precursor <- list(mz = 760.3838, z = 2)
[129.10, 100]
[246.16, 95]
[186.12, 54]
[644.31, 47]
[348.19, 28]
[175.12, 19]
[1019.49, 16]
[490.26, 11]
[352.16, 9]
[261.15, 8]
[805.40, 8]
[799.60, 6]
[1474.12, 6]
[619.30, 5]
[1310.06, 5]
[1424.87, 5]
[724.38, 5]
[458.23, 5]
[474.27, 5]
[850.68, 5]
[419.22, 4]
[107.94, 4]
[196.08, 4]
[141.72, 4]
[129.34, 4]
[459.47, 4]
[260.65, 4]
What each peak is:
261.15 → y3 +GGK
348.19 → y4 +S
419.22 → y5 +A
490.26 → y6 +A
619.30 → y7 +E
805.40 → y9 +SV
1019.49 → y11 +DV
129.10 → y1-H2O
186.12 → y2-H2O
Peptide call: SDGKIDVSVEAASGGK
Reliability: 0.90
Monoisotopic mass: 1518.7526 Da
Error: +0.3 ppm
Share of listed intensity explained: 50%
Bonds covered: 7 of 15
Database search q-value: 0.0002
Organism: Mus musculus
Neutral mass: 1518.753 Da

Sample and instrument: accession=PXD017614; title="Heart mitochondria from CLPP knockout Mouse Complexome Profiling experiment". Source species: Mus musculus. Sample conditions: material: heart mitochondria; extract: digitonin, BN-PAGE gel slices. Proteins were subjected to digestion with trypsin. The instrument in this experiment was Q Exactive. Fragments with a clear isotope pattern were recalculated as singly charged ions.